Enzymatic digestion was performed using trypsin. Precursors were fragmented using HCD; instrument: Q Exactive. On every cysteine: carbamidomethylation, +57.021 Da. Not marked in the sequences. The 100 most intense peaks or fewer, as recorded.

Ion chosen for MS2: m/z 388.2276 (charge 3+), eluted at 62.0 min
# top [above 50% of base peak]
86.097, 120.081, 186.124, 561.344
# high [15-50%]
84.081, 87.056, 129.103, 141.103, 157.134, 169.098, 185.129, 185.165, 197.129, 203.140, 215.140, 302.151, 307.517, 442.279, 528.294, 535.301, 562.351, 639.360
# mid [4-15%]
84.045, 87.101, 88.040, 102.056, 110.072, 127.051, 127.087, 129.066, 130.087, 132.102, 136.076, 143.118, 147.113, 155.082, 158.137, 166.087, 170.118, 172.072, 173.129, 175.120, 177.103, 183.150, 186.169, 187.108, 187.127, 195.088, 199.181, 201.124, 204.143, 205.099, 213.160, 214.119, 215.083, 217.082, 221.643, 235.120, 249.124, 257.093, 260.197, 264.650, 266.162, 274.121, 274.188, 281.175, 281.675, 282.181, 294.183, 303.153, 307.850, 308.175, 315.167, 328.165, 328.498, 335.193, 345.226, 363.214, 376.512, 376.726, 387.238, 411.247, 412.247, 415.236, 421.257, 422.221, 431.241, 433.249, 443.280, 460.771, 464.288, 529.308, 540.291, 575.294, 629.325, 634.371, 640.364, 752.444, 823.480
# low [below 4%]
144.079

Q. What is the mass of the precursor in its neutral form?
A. In daltons, 1161.661, from (m/z − 1.00728) × 3.

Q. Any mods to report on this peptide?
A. No, nothing to report.

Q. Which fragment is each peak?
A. y1 +R 175.120 | y2 +V 274.188 | y3 +H 411.247 | y4 +E 540.291 | y5 +V 639.360 | y6 +I 752.444 | y6(2+) 376.726 | y7 +A 823.480 | y7(2+) 412.247 | y8(2+) +P 460.771 | y8(3+) 307.517 | a1 102.056 | a2 215.140 | int(IPA) 282.181 | immonium E-H2O 84.045 | immonium L/I 86.097 | immonium H 110.072 | immonium L/I isotope 87.101 | y8(3+) isotope 307.850 | y5 isotope 640.364

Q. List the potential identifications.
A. EIPAIVEHVR [99%]